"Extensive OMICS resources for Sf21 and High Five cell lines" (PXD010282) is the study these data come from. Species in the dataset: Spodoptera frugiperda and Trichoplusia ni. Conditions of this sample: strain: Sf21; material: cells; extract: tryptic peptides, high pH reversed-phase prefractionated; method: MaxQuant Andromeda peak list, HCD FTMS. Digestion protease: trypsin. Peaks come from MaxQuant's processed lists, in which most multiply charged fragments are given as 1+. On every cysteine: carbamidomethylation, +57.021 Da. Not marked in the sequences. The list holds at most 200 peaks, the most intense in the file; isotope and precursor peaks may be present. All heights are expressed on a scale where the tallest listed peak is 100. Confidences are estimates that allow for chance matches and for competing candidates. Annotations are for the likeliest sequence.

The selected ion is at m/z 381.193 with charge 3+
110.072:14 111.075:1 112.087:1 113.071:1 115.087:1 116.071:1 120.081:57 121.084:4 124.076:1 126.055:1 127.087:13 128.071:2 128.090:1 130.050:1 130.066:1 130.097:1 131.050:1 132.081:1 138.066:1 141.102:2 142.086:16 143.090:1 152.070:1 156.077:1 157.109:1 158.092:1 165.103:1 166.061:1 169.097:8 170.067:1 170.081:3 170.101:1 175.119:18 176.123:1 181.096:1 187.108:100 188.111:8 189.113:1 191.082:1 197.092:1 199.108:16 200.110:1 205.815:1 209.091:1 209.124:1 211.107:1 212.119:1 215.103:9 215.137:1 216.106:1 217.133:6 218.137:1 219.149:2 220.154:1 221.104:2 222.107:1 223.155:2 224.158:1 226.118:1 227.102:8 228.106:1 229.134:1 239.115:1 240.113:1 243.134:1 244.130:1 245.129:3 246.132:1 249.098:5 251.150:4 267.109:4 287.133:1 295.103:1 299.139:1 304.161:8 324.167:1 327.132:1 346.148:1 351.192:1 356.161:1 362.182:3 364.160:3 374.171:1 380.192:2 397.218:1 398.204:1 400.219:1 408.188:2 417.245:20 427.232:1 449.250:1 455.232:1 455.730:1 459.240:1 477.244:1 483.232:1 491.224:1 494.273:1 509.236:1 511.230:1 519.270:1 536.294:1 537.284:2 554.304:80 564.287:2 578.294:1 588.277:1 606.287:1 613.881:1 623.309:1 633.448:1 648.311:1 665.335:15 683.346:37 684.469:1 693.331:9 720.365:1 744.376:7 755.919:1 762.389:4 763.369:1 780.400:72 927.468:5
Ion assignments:
| m/z | ion |
|---|---|
| 175.119 | y1 +R |
| 304.161 | y2 +E |
| 417.245 | y3 +L |
| 209.124 | y3^2+ |
| 554.304 | y4 +H |
| 683.346 | y5 +E |
| 780.400 | y6 +P |
| 927.468 | y7 +F |
| 215.103 | b2 +DV |
| 157.109 | y1-H2O |
| 158.092 | y1-NH3 |
| 287.133 | y2-NH3 |
| 400.219 | y3-NH3 |
| 536.294 | y4-H2O |
| 665.335 | y5-H2O |
| 762.389 | y6-H2O |
| 763.369 | y6-NH3 |
| 455.232 | y7-H2O^2+ |
| 197.092 | b2-H2O |
| 187.108 | a2 |
| 199.108 | PE-CO internal |
| 209.091 | PE-H2O internal |
| 215.137 | LE-CO internal |
| 217.133 | FP-CO internal |
| 223.155 | HL-CO internal |
| 227.102 | PE internal |
| 239.115 | EH-CO internal |
| 243.134 | LE internal |
| 245.129 | FP internal |
| 249.098 | EH-H2O internal |
| 251.150 | HL internal |
| 267.109 | EH internal |
| 346.148 | PEH-H2O internal |
| 356.161 | FPE-H2O internal |
| 362.182 | EHL-H2O internal |
| 364.160 | PEH internal |
| 374.171 | FPE internal |
| 380.192 | EHL internal |
| 477.244 | PEHL internal |
| 509.236 | EHLE internal |
| 511.230 | FPEH internal |
| 606.287 | PEHLE internal |
| 110.072 | Imm-H |
| 112.087 | Imm-R-NH3 |
| 120.081 | Imm-F |
| 111.075 | Imm-H iso1 |
| 121.084 | Imm-F iso1 |
| 176.123 | y1 iso1 |
| 188.111 | a2 iso1 |
| 189.113 | a2 iso2 |
| 200.110 | PE-CO internal iso1 |
| 216.106 | b2 iso1 |
| 218.137 | FP-CO internal iso1 |
| 224.158 | HL-CO internal iso1 |
| 228.106 | PE internal iso1 |
| 246.132 | FP internal iso1 |
First choice: DVFPEHLER
Chance of being right: 99%
Next best: none close
Modified residues: none
Chemical formula: C51H76N14O16
Cleavages seen: 7 of 8
Precursor neutral mass: 1140.557 Da
Order taken from the database: D1-V2